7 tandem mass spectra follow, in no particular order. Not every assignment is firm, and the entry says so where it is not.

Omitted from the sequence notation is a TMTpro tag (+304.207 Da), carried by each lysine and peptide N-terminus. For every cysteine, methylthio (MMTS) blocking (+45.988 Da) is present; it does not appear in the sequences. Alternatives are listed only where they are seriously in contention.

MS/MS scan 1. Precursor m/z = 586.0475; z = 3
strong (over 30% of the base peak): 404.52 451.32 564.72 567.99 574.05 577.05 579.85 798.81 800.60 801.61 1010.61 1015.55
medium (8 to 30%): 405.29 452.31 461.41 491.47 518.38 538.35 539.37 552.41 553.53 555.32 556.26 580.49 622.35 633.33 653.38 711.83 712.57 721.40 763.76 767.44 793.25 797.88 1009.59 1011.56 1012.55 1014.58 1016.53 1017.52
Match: FGIVLSAVITK
Estimated confidence: 60%
Other contenders: nothing close
Fragment ions: 451.32 (y1) | 552.41 (y2) | 518.38 (y7++) | 567.99 (y8++) | 622.35 (b3) | 721.40 (b4) | 461.41 (b6++) | 653.38 (b10++ or y10++)

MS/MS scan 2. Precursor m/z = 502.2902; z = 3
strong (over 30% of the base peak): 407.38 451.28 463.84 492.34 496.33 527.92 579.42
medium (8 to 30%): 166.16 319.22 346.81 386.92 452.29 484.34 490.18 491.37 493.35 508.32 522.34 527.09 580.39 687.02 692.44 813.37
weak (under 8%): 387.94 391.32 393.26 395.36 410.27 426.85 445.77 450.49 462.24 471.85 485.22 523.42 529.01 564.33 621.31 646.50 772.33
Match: M(ox)MMVLGAK
Estimated confidence: 85%
Other contenders: MM(ox)MVLGAK, 5%
Theoretical neutral mass: 1503.8472 Da | Intensity explained: 67% | Backbone bonds with an ion: 5 of 7
Fragment ions, taking the likeliest candidate: 451.28 (y1) | 522.34 (y2) | 579.42 (y3) | 692.44 (y4) | 346.81 (y4++) | 462.24 (y6++) | 813.37 (b4) | 407.38 (b4++) | 463.84 (b5++) | 492.34 (b6++) | 527.92 (b7++) | 496.33 (p-H2O+++) | 523.42 (y2 isotope) | 580.39 (y3 isotope)

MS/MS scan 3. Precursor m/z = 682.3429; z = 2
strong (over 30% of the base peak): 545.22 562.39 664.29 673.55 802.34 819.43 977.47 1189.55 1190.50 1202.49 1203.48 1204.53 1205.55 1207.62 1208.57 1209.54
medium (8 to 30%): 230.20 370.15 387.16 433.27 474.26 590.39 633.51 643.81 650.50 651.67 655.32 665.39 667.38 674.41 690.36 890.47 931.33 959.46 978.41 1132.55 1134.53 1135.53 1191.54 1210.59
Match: QEQEASPDR
Estimated confidence: 99%
Other contenders: nothing close
Theoretical neutral mass: 1362.6700 Da | Intensity explained: 48% | Backbone bonds with an ion: 7 of 8
Fragment ions: 387.16 (y3) | 474.26 (y4) | 545.22 (y5) | 802.34 (y7) | 931.33 (y8) | 433.27 (b1) | 562.39 (b2) | 690.36 (b3) | 819.43 (b4) | 890.47 (b5) | 977.47 (b6) | 1189.55 (b8) | 370.15 (y3-NH3) | 959.46 (b6-H2O) | 673.55 (p-H2O++) | 978.41 (b6 isotope) | 1190.50 (b8 isotope)

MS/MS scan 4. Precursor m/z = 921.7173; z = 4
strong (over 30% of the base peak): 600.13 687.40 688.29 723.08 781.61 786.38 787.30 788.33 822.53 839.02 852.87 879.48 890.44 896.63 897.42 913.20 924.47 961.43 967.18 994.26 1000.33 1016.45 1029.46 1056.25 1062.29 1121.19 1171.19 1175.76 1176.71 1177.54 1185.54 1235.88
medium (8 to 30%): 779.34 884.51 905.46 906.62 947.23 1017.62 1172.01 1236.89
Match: ELFQTPGHTEESMTDDKITEVSCK
Estimated confidence: 99%
Other contenders: nothing close
Theoretical neutral mass: 3682.8350 Da | Intensity explained: 36% | Backbone bonds with an ion: 10 of 23
Fragment ions: 600.13 (y2) | 687.40 (y3) | 786.38 (y4) | 1016.45 (y6) | 1056.25 (y13++) | 1185.54 (y15++) | 1235.88 (y16++) | 822.53 (b4) | 723.08 (b10++) | 1062.29 (b16++) | 905.46 (b5-H2O) | 906.62 (b5-NH3) | 896.63 (b13++ or y10++) | 947.23 (b14++ or y11++) | 688.29 (y3 isotope) | 1017.62 (y6 isotope)

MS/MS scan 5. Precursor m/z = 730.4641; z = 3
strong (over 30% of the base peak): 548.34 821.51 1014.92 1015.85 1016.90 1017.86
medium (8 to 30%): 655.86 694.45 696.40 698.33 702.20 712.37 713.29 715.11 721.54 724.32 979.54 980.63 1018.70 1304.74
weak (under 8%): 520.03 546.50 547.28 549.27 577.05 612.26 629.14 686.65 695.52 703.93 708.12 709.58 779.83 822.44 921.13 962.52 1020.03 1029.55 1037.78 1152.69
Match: KAASGEGKPK
Estimated confidence: 99%
Other contenders: nothing close
Theoretical neutral mass: 2188.3686 Da | Intensity explained: 25% | Backbone bonds with an ion: 4 of 9
Fragment ions: 548.34 (y2) | 1037.78 (y4) | 612.26 (y6++) | 655.86 (y7++) | 1152.69 (b6) | 577.05 (b6++) | 821.51 (b8++) | 709.58 (a1) | 549.27 (y2 isotope)

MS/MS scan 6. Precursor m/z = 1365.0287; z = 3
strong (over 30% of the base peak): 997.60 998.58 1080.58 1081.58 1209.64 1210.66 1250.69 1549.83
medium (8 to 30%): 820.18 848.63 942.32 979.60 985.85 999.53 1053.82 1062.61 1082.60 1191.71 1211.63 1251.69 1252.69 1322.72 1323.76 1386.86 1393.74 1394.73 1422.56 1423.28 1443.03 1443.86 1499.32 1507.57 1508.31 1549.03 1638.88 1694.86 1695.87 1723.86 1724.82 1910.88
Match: TVLDTYPGVSEADAGETLSSTGPFALEPDATGTSK
Estimated confidence: 90%
Other contenders: nothing close
Theoretical neutral mass: 4092.0560 Da | Intensity explained: 71% | Backbone bonds with an ion: 9 of 34
Fragment ions: 1080.58 (y8) | 1209.64 (y9) | 1322.72 (y10) | 1393.74 (y11) | 1694.86 (y14) | 985.85 (y17++) | 1422.56 (y26++) | 1549.03 (y29++) | 997.60 (b6) | 1250.69 (b9) | 1723.86 (b14) | 1443.03 (b26++) | 1507.57 (b27++) | 979.60 (b6-H2O) | 1053.82 (b18-H2O++) | 1695.87 (a14) | 1062.61 (b18++ or y8-H2O) | 998.58 (b6 isotope) | 1081.58 (y8 isotope) | 1210.66 (y9 isotope) | 1251.69 (b9 isotope) | 1323.76 (y10 isotope) | 1394.73 (y11 isotope)

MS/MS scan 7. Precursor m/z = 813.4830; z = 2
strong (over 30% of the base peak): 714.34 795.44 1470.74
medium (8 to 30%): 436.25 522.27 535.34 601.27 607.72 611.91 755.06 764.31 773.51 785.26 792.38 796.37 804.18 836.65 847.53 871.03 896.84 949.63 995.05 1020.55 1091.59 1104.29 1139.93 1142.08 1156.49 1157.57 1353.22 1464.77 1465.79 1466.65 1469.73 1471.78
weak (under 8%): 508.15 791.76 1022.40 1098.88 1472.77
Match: MVAAANEIAK
Estimated confidence: 99%
Other contenders: nothing close
Theoretical neutral mass: 1624.9468 Da | Intensity explained: 17% | Backbone bonds with an ion: 6 of 9
Fragment ions: 522.27 (y2) | 764.31 (y4) | 949.63 (y6) | 1020.55 (y7) | 1091.59 (y8) | 436.25 (b1) | 535.34 (b2) | 1104.29 (b8) | 1157.57 (b9-H2O)

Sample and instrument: The sample was obtained from Homo sapiens. Sample conditions: strain: neuroblastoma cell line expressing inducible ALK-BirA*; material: cells; extract: streptavidin pull-down of biotinylated proteins. Enzyme used for proteolysis: trypsin. MS instrument: Orbitrap Fusion Lumos | fragmentation: CID. The fragment scans are low resolution (about ±0.5 m/z).